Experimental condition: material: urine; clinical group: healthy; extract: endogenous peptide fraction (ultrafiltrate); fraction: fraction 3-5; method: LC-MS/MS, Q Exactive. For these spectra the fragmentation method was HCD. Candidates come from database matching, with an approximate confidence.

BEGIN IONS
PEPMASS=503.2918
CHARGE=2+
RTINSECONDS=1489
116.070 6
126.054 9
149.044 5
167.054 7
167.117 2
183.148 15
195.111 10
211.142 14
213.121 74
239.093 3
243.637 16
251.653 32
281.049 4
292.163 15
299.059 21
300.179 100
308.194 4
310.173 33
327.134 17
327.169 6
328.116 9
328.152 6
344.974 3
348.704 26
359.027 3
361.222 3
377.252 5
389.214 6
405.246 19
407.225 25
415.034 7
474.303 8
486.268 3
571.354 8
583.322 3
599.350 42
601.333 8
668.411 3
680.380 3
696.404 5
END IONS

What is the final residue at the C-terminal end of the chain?
That is proline (P).

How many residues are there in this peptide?
Residue count: 10.

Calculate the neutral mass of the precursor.
1004.569 Da, i.e. (m/z − 1.00728) × 2.

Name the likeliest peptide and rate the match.
1. PIPPPPPPPP (very likely, 85%)

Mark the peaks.
y1 = 116.070 | y2 = 213.121 | y3 = 310.173 | y4 = 407.225 | y6 = 601.333 | b2 = 211.142 | b3 = 308.194 | b4 = 405.246 | b6 = 599.350 | b7 = 696.404 | y2-H2O = 195.111 | y3-H2O = 292.163 | y4-H2O = 389.214 | a2 = 183.148 | a4 = 377.252 | a6 = 571.354 | a7 = 668.411 | int. PPPPP = 486.268 | int. PPPPPP = 583.322